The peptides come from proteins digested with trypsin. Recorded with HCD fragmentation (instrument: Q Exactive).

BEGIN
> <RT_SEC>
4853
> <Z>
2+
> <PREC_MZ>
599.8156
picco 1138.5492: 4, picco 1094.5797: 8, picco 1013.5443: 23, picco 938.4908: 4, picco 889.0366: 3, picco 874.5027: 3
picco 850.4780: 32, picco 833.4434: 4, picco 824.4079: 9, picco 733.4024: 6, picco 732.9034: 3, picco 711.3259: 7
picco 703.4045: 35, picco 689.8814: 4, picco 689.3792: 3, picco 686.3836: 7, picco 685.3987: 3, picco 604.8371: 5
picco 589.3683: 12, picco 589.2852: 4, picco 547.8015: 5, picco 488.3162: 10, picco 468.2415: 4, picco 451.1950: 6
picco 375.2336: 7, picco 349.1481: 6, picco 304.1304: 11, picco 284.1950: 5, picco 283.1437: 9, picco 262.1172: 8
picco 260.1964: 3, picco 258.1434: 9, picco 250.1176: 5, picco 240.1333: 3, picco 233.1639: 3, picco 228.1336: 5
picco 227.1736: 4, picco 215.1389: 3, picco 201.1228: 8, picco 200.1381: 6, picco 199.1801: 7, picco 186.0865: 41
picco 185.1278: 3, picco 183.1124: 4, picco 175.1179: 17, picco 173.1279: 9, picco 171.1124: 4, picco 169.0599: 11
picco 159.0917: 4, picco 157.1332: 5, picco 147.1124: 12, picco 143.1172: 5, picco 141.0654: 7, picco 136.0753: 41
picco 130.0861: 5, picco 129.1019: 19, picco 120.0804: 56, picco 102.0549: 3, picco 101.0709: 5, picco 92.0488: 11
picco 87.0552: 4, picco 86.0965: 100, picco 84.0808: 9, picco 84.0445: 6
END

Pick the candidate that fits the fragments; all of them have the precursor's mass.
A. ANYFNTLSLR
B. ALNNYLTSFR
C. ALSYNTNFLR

A, that is, ANYFNTLSLR.

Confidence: high, 99%
Peaks accounted for:
L/I immonium: 86.0965
N immonium: 87.0552
F immonium: 120.0804
Y immonium: 136.0753
b2-NH3: 169.0599
int(LS-CO): 173.1279
y1: 175.1179
int(LS-H2O): 183.1124
b2: 186.0865
int(LS): 201.1228
int(TL): 215.1389
int(FN): 262.1172
b3: 349.1481
y3: 375.2336
y4: 488.3162
y5: 589.3683
y6-H2O: 685.3987
y6-NH3: 686.3836
y6: 703.4045
b7: 824.4079
y7-NH3: 833.4434
y7: 850.4780
y8: 1013.5443